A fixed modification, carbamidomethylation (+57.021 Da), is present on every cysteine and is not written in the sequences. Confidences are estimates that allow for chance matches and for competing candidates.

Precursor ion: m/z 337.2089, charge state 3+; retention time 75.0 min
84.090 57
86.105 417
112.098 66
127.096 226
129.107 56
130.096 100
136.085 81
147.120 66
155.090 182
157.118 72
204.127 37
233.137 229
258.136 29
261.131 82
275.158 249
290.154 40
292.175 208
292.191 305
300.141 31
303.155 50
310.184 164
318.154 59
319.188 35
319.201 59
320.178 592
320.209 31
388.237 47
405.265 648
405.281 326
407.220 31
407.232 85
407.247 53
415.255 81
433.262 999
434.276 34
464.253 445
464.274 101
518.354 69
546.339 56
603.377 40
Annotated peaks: y2 +YK 310.184, y3 +P 407.232, y4 +G 464.253, b2 +RY 320.178, b3 +L 433.262, b4 +I 546.339, b5 +G 603.377, b3-H2O 415.255, a2 292.175, a3 405.265
Plausible peptides: {"RYLIGPYK": "strong, 85%"}
PTMs: none
Elemental formula: C49H76N12O11
Error: +28.9 ppm
Bond coverage: 5 of 7
Neutral mass: 1008.605 Da
Residues the ladder does not order: R1-Y2, Y7-K8

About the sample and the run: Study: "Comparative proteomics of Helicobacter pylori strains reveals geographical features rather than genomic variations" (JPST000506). Recorded for this sample: organism: Helicobacter pylori. Enzyme used for proteolysis: trypsin.